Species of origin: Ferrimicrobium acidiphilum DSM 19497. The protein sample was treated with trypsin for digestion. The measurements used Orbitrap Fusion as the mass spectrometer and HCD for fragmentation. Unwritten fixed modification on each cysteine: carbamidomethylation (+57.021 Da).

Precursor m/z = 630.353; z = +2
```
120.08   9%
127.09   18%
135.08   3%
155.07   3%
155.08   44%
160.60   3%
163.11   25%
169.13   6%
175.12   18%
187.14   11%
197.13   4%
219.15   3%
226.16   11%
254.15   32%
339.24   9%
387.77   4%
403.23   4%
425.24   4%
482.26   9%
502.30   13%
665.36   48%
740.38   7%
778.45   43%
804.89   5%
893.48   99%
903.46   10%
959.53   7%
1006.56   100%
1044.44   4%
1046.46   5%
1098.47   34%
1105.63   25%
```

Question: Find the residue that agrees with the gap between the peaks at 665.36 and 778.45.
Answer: The residue matching the gap of 113.09 is leucine or isoleucine (L/I), residue mass 113.08.

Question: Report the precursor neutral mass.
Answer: 1258.691 Da, calculated as (m/z − 1.00728) × 2.

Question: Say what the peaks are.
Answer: y1+ +R = 175.12; y3+ +ID = 403.23; y4+ +V = 502.30; y5+ +Y = 665.36; y6+ +I = 778.45; y7+ +D = 893.48; y8+ +L = 1006.56; y9+ +V = 1105.63; b2+ +GP = 155.08; b3+ +V = 254.15; b5+ +LD = 482.26; a2+ = 127.09; a3+ = 226.16; int PV-CO = 169.13; int PV = 197.13

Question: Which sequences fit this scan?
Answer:
1. GPVLDIYVIDR (prob. 0.99)

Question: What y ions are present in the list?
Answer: y1, y3, y4, y5, y6, y7, y8 and y9.

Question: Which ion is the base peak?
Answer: The ion at m/z 1006.56 is y8+, corresponding to the last 8 residues (LDIYVIDR), charge 1+.

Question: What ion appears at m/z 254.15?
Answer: The annotation at m/z 254.15 is b3+, which stands for the first 3 residues (GPV), charge 1+.